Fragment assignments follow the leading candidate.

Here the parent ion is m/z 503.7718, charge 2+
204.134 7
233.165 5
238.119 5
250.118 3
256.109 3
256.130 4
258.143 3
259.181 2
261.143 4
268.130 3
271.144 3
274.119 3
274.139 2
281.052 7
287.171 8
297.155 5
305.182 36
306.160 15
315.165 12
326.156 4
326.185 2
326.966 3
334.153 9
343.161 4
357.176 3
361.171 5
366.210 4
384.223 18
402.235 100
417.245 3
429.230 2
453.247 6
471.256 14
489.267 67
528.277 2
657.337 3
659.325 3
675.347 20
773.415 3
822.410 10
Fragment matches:
* 204.134 = y_2
* 238.119 = internal PTG-H2O
* 256.109 = internal WS-H2O
* 256.130 = internal PTG
* 274.119 = internal WS
* 287.171 = y_3-H2O
* 305.182 = y_3
* 306.160 = internal FW-CO
* 334.153 = internal FW
* 343.161 = internal SPTG
* 384.223 = y_4-H2O
* 402.235 = y_4
* 471.256 = y_5-H2O
* 489.267 = y_5
* 657.337 = y_6-H2O
* 675.347 = y_6
* 822.410 = y_7
Peptide: ALFWSPTGK, near certain
Calculated monoisotopic mass: 1005.5284 Da; Error: +0.7 ppm; Bond coverage: 6 of 8; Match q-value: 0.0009; Peptide ends: one end was not made by the enzyme

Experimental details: Origin (species): Arabidopsis thaliana. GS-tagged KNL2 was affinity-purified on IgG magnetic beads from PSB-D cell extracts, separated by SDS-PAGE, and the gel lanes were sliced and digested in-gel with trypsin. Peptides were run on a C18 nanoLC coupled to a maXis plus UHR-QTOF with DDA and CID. Experimental condition: extract: IgG bead affinity purification, in-gel tryptic digest. The protease here was trypsin. Spectra were acquired on maXis.